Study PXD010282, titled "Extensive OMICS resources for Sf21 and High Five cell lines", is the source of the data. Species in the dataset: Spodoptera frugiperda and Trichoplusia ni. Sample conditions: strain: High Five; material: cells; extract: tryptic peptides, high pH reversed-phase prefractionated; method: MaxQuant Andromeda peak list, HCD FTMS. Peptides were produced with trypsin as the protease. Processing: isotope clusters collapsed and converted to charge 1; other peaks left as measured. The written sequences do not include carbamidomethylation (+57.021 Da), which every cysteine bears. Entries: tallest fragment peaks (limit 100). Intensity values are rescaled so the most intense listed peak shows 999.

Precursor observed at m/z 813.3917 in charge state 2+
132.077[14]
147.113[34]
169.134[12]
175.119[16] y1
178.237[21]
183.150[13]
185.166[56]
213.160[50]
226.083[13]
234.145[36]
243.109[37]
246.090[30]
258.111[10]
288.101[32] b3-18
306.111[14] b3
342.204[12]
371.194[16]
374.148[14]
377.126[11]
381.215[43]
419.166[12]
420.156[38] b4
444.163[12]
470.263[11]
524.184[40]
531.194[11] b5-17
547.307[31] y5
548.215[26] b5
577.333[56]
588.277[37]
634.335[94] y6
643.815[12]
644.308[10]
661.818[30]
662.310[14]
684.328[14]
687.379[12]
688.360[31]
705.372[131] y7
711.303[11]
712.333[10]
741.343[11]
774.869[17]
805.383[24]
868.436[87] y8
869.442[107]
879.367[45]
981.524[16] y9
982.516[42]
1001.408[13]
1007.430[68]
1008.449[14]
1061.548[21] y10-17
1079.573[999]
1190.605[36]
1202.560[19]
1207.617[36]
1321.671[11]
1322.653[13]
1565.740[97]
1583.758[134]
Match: SSMNQPIYASGPFAR
Estimated confidence: 99%
Other candidates: n/a
Mods: none
Elemental formula: C71H108N20O22S
Monoisotopic mass: 1624.7668 Da
Intensity explained: 18%
Backbone bonds with an ion: 9 of 14
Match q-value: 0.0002
Organism: Trichoplusia ni
Observed mass: 1624.769 Da
Order not fixed by the main ion series: S1-M3, G11-A14